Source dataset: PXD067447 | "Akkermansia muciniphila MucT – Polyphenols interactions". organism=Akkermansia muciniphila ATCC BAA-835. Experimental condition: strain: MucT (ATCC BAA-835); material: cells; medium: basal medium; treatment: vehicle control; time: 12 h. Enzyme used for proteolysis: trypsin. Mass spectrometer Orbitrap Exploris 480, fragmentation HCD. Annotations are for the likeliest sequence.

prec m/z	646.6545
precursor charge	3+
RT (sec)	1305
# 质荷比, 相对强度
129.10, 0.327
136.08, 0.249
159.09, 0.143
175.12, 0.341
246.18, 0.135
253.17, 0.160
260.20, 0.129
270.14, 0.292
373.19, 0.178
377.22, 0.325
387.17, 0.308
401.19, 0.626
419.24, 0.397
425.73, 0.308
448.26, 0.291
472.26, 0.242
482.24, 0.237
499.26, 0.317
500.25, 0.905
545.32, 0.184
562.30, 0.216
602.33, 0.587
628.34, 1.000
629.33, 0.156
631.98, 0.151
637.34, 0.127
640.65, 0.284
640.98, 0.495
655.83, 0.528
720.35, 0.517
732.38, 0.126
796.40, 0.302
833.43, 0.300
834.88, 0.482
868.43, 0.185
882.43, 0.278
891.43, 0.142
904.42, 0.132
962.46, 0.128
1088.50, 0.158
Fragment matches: 655.83 [y_11²⁺] | 720.35 [y_12²⁺] | 640.98 [precursor-NH3³⁺] | 834.88 [y_14²⁺] | 175.12 [y_1] | 499.26 [b_4] | 425.73 [y_7²⁺] | 796.40 [b_7] | 833.43 [y_7-NH3] | 640.65 [precursor-H2O³⁺] | 882.43 [b_15²⁺] | 136.08 [immonium Y] | 253.17 [b_2-NH3] | 1088.50 [b_9] | 904.42 [y_15-NH3²⁺] | 732.38 [y_6-NH3]
Putative peptide: IRNDEPAYETAREFAR
Assignment confidence: highly likely
Modified residues: none
Formula: C83H128N26O28
Mass error: +1.3 ppm
Share of listed intensity explained: 40%
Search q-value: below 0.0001
Order not shown by the fragments: I1-R2, N3-D4, P6-A7, Y8-E9, T10-A15